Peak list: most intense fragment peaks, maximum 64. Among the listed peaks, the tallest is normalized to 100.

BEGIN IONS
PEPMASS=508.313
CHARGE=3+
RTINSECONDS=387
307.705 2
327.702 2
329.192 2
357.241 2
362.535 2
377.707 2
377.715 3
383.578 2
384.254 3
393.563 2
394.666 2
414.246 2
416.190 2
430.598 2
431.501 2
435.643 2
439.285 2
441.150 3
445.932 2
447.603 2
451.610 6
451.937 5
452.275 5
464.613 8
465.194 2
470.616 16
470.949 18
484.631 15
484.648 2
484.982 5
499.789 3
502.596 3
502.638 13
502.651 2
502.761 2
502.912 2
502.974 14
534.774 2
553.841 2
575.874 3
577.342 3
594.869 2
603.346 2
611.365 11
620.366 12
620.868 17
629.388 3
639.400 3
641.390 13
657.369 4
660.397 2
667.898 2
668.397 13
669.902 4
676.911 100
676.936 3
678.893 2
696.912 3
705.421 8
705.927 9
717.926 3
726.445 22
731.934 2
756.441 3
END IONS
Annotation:
mz,ion
676.911,y11(2+)
726.445,y12(2+)
484.631,y12(3+)
668.397,y11-17(2+)
502.638,prec-17(3+)
641.390,y10(2+)
451.610,y11(3+)
577.342,y9(2+)
384.254,b7(2+)
717.926,y12-17(2+)
756.441,y6
667.898,y11-18(2+)
Suggested sequence: AVAKRLQQPRKDI
ID confidence: very likely, 90%
Modifications: none
Monoisotopic mass: 1521.9103 Da
Backbone bonds with an ion: 5 of 12
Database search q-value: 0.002
Protein: Hexokinase HKDC1 (Hkdc1, Q91W97)
Protein positions: 903-915
Protein's organism: Mus musculus
Order taken from the database: R5-Q7, Q8-I13

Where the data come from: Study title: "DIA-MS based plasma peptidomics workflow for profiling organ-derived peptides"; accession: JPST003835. The sample originates from Mus musculus. The sample: material: kidney; extract: endogenous peptide extract. These are peptides measured without any protease digest. The mass spectrometer used for acquisition was timsTOF HT.